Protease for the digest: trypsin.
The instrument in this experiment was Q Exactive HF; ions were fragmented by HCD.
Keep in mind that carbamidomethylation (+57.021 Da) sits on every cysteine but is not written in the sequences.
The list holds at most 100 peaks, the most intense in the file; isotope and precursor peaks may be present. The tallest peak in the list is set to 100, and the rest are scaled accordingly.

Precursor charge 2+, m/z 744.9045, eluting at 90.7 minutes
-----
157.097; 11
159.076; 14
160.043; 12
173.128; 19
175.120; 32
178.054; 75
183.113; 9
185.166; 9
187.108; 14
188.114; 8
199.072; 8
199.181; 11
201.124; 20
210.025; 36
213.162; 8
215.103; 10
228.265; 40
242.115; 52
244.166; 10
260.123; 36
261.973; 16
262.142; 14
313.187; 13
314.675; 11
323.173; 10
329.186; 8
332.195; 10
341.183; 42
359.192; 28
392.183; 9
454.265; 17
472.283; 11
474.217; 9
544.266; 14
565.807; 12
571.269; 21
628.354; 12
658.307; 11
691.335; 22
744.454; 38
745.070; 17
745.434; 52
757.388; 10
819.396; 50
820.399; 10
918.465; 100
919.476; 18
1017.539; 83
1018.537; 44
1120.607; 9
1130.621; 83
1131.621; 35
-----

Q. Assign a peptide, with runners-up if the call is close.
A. SATVLVVQFMTHR - 0.99

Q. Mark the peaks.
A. y(1) (175.120), y(4) (544.266), y(5) (691.335), y(6) (819.396), y(7) (918.465), y(8) (1017.539), y(9) (1130.621), y(9)²⁺ (565.807), b(2) (159.076), b(3) (260.123), b(4) (359.192), b(5) (472.283), b(3)-H2O (242.115), b(4)-H2O (341.183), b(5)-H2O (454.265), TV-CO internal (173.128), TV-H2O internal (183.113), VL-CO internal (185.166), TV internal (201.124), VL internal (213.162), y(6) 13C (820.399), y(7) 13C (919.476), y(8) 13C (1018.537), y(9) 13C (1131.621)

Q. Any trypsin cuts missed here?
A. Count: 0.

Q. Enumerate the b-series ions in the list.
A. b2, b3, b4 and b5.